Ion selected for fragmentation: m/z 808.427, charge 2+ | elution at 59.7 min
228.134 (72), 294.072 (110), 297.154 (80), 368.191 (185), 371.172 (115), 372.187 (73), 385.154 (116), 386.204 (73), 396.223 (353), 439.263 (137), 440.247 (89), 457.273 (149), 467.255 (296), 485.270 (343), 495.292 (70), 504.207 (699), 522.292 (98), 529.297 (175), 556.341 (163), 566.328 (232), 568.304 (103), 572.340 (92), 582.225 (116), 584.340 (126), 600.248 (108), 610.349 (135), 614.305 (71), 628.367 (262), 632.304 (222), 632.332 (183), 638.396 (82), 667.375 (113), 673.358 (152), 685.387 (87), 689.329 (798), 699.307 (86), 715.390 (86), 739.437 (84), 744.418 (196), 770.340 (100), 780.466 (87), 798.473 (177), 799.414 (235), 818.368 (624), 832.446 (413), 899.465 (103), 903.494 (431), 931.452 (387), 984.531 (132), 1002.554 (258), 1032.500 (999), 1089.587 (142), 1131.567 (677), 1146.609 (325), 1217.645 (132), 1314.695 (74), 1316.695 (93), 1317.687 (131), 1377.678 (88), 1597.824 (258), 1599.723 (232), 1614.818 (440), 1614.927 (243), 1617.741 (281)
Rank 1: LGGASVVTLEGKPLC(+57.02)D - 99%
Modifications: carbamidomethylation on C15 | Elemental formula: C69H118N18O24S | Calculated mass: 1614.8287 Da | Share of listed intensity explained: 53% | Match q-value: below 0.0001
Peak identities: 1032.500: y9, 689.329: y6, 504.207: y4, 1131.567: y10, 818.368: y7, 931.452: y8, 485.270: b6, 467.255: b6-H2O, 799.414: p-H2O 2+, 566.328: b7-H2O, 632.304: y5, 368.191: b5-H2O, 798.473: b9, 556.341: a7, 457.273: a6, 984.531: b11, 1317.687: y12, 584.340: b7, 371.172: PLC(+57.02) internal, 667.375: b8-H2O, 294.072: y2, 685.387: b8, 780.466: b9-H2O, 386.204: b5, 228.134: b3, 614.305: y5-H2O

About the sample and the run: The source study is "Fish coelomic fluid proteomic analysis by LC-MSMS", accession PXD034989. The proteins underwent trypsin digestion. Spectra were acquired on timsTOF Pro.